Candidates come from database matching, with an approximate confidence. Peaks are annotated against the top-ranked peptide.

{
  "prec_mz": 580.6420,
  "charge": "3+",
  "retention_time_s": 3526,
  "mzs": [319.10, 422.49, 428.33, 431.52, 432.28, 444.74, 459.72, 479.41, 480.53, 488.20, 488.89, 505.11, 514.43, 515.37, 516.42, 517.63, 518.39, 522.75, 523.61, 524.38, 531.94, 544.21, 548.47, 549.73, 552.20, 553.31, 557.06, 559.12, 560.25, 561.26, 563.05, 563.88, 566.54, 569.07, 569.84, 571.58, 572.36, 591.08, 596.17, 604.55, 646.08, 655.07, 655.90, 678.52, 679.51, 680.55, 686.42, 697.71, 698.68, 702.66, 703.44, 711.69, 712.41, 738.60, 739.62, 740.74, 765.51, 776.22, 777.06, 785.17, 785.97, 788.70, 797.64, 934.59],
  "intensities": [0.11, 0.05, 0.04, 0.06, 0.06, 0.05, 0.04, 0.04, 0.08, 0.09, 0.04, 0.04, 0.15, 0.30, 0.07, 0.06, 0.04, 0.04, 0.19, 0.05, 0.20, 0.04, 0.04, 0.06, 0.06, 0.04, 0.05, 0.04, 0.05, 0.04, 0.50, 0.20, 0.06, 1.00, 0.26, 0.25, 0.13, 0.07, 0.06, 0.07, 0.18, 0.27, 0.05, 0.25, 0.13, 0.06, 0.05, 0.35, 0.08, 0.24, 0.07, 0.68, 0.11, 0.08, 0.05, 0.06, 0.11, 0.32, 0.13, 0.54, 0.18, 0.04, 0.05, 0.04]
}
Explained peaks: b3 = 319.10 | y4 = 428.33 | b9^2+ = 488.20 | y5 = 515.37 | y5 iso1 = 516.42 | b10^2+ = 531.94 | b5 = 560.25 | y11^2+ = 591.08 | y12-H2O^2+ = 646.08 | y12^2+ = 655.07 | y6 = 678.52 | y6 iso1 = 679.51 | y13-H2O^2+ = 702.66 | y13^2+ = 711.69 | y7 = 765.51 | y14^2+ = 785.17 | b15^2+ = 797.64
Peptide: GNFLKPFGNSYSPAIK
Confidence in the match: very high, 99%
Close rivals: none
PTMs: none
Formula: C82H122N20O22
Intensity explained: 38%
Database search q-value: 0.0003
Neutral mass: 1738.904 Da

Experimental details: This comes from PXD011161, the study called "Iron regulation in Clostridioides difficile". Derived from Clostridioides difficile 050-P50-2011. Recorded for this sample: material: cells (cytoplasmic proteome); genotype: wild type; treatment: low iron; dose: 0.2 µM iron; time: exponential growth phase; medium: Clostridium difficile minimal medium (CDMM). The digestion used trypsin. MS2 spectra: CID, acquired on LTQ Orbitrap Elite. Fragment m/z values are accurate only to about 0.5.